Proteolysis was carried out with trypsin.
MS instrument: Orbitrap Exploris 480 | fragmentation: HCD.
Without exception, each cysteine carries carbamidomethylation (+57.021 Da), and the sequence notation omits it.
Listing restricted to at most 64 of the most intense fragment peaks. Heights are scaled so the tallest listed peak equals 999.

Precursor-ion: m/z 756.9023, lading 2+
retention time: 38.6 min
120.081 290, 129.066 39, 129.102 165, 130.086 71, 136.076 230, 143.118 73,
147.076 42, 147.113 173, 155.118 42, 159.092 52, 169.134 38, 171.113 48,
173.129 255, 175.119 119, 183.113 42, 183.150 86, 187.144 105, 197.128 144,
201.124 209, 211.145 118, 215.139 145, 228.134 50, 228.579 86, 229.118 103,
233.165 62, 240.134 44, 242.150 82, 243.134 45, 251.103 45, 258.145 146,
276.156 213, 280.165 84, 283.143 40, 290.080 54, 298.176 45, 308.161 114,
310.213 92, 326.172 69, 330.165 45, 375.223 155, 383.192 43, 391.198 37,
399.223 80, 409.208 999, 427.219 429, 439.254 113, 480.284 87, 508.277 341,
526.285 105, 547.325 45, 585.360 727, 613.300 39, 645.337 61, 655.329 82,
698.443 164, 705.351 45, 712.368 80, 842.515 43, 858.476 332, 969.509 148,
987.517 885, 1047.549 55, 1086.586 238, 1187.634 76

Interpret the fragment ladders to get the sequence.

The precursor sits at m/z 756.9023 with charge 2+, so the neutral mass is 1511.790 Da.

Take water plus a proton (19.018) as the start and read the y series from the C-terminus:
y1 147.113: +128.095 = K
y2 276.156: +129.043 = E
y3 375.223: +99.067 = V
y5 585.360: +210.137 = a gap consistent with L/I + P
y6 698.443: +113.083 = L/I
y7 858.476: +160.033 = C(+57.02)
y8 987.517: +129.041 = E
y9 1086.586: +99.069 = V
y10 1187.634: +101.048 = T
From the last y ion up to MH+: 325.16 = a gap (residues unknown)

Start at 1.007 (a proton) and follow the b series from the N-terminus:
b 326.172: +325.165 = a gap (residues unknown)
b 427.219: +101.047 = T
b 526.285: +99.066 = V
b 655.329: +129.044 = E

Together the steps give [325.165]TVECL[210.137]VEK, with each open stretch written as its mass. Each L may be isoleucine.

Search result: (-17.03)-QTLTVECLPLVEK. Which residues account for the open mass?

Gap 325.165 -> (-17.03)-QTL (325.164)
Gap 210.137 -> PL (210.137)
The peptide's calculated mass is 1511.791 Da.

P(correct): 0.99
Peak assignments: 147.113 y1 | 276.156 y2 | 375.223 y3 | 585.360 y5 | 698.443 y6 | 858.476 y7 | 987.517 y8 | 1086.586 y9 | 1187.634 y10 | 326.172 b3 | 427.219 b4 | 526.285 b5 | 655.329 b6 | 129.102 y1-H2O | 130.086 y1-NH3 | 258.145 y2-H2O | 969.509 y8-H2O | 308.161 b3-H2O | 409.208 b4-H2O | 508.277 b5-H2O | 298.176 a3 | 399.223 a4 | 173.129 TV-CO internal | 183.113 TV-H2O internal | 183.150 LP-CO internal | 187.144 TL-CO internal | 197.128 TL-H2O internal | 201.124 TV internal | 211.145 LP internal | 215.139 TL internal | 229.118 VE internal | 290.080 EC internal | 310.213 PLV internal | 330.165 TVE internal | 439.254 PLVE internal